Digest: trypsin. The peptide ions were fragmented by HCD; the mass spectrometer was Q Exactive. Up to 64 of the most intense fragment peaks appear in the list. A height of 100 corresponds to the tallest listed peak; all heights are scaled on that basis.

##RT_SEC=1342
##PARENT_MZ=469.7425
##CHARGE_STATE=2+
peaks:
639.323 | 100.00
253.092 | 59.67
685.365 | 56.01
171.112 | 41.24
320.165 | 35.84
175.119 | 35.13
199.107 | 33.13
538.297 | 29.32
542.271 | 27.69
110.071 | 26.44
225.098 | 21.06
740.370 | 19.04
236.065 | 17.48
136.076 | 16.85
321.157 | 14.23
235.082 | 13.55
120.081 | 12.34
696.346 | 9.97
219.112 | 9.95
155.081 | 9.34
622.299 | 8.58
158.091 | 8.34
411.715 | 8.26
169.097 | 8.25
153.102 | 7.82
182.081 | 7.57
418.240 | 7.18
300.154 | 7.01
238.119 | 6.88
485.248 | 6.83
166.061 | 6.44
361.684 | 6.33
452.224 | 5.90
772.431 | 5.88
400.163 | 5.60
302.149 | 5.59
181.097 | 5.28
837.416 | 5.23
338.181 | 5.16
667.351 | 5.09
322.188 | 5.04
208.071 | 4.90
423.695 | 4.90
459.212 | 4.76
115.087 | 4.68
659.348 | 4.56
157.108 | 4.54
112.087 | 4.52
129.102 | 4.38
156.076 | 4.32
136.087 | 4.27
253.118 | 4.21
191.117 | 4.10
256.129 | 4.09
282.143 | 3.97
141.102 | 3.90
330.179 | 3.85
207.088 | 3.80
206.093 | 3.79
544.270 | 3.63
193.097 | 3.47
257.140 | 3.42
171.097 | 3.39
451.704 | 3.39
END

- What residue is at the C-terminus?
  R, arginine.

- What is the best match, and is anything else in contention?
  TPTPGFYR
P(correct): 99%

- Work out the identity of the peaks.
  - imm(R-NH3), 112.087
- imm(F), 120.081
- imm(Y), 136.076
- int. PG, 155.081
- y1-H2O, 157.108
- y1-NH3, 158.091
- a2, 171.112
- y1, 175.119
- b2-H2O, 181.097
- b2, 199.107
- int. TPG-H2O, 238.119
- int. TPG, 256.129
- b3-H2O, 282.143
- b3, 300.154
- int. PGF, 302.149
- y5^2, 320.165
- y2-NH3, 321.157
- y2, 338.181
- y6-H2O^2, 361.684
- y3, 485.248
- y4, 542.271
- y5-NH3, 622.299
- y5, 639.323
- y6, 740.370
- y7, 837.416

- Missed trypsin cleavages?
  None present.

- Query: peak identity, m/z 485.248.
  For m/z 485.248, the assignment is y3: the last 3 residues (FYR), charge 1+.

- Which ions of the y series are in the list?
  y1, y2, y3, y4, y5, y6 and y7.

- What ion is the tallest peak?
  Peak at m/z 639.323, assigned y5: the last 5 residues (PGFYR), charge 1+.